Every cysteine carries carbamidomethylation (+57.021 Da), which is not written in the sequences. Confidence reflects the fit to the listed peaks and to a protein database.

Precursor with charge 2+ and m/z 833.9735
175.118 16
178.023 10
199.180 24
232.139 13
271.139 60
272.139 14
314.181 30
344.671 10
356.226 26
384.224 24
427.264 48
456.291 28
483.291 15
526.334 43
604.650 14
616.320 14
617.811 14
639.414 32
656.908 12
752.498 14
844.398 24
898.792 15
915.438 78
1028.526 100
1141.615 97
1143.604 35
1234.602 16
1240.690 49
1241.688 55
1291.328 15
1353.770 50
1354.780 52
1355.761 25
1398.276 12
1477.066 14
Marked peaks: 175.118 is y1 +R; 456.291 is y4 +PAL; 616.320 is y5 +C; 844.398 is y7 +NN; 915.438 is y8 +A; 1028.526 is y9 +L; 1141.615 is y10 +I; 1240.690 is y11 +V; 1353.770 is y12 +L; 314.181 is b2 +AK[GG]; 427.264 is b3 +L; 526.334 is b4 +V; 639.414 is b5 +I; 752.498 is b6 +L; 356.226 is internal K[GG]L; 1241.688 is y11 13C; 1354.780 is y12 13C
Shortlist:
1. AK[GG]LVILANNCPALR 0.99
Molecular formula: C72H127N23O20S; Calculated mass: 1665.9348 Da; Precursor mass error: -1.4 ppm; Explained intensity: 69%; Backbone bonds with an ion: 9 of 13; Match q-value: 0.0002

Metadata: Taxonomy: Homo sapiens. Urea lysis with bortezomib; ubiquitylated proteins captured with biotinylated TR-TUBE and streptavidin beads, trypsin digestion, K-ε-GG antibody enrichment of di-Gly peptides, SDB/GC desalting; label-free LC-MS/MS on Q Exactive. Sample details: strain: HCT116; material: cells; health: colon carcinoma; treatment: untreated; dose: 0 M; time: 0 min; extract: di-Gly peptide enrichment of TUBE-captured ubiquitylated proteins. Digestion: trypsin. MS used: Q Exactive.